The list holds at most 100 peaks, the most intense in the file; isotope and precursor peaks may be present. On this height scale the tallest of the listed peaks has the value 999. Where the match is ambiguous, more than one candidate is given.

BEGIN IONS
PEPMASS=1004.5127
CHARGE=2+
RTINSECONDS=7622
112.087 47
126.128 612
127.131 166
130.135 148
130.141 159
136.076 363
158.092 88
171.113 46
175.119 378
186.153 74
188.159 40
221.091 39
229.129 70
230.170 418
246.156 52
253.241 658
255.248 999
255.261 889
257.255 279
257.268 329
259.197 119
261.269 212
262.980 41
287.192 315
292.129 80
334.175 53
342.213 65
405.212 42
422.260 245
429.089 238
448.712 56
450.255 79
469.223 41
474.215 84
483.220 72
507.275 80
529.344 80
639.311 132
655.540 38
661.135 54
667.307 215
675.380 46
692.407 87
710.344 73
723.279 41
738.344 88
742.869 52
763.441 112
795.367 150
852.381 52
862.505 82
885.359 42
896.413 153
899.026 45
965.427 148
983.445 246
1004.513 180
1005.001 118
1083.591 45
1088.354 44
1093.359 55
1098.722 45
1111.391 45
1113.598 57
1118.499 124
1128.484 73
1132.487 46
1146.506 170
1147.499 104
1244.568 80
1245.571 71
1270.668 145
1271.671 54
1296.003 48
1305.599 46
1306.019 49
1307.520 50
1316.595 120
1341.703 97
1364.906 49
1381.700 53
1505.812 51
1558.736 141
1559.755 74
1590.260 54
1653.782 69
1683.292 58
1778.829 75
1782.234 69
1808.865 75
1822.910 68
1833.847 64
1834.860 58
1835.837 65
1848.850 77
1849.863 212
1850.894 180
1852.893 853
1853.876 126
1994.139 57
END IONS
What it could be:
1) [TMT6plex]-GYGC[Carbamidomethyl]AGTSYVAYGLIAR - confident
Modifications: a TMT 6/10/11-plex tag on the N-terminus and carbamidomethylation on C4; Calculated mass: 2007.0087 Da; Precursor error: +1.1 ppm; Share of listed intensity explained: 43%; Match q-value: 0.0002; Taxon: Cyprinodon variegatus
Annotated peaks: 175.119 y1, 246.156 y2, 529.344 y5, 692.407 y6, 763.441 y7, 862.505 y8, 1270.668 y12, 1341.703 y13, 287.192 b1, 450.255 b2, 507.275 b3, 667.307 b4, 738.344 b5, 795.367 b6, 896.413 b7, 983.445 b8, 1146.506 b9, 158.092 y1-NH3, 229.129 y2-NH3, 342.213 y3-NH3, 675.380 y6-NH3, 742.869 y14-NH3^2, 965.427 b8-H2O, 1128.484 b9-H2O, 259.197 a1, 422.260 a2, 639.311 a4, 710.344 a5, 1004.513 p^2, 292.129 internal-AYG, 334.175 internal-YVA, 405.212 internal-AYGL, 112.087 Imm-R-NH3, 136.076 Imm-Y, 230.170 intact tag, 126.128 tag reporter, 127.131 tag reporter, 130.135 tag reporter, 130.141 tag reporter, 1147.499 b9 isotope, 1271.671 y12 isotope

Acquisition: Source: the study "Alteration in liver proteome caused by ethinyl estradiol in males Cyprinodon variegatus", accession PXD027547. The sample analysed here came from Cyprinodon variegatus. Conditions of this sample: run type: fraction series; material: liver; sex: male; TMT mix: 5 ethinyl estradiol 100 ng/L pools and 5 solvent control (DMSO) pools; time: 7 days exposure. The proteins underwent trypsin digestion. The spectra were recorded on LTQ Orbitrap Elite.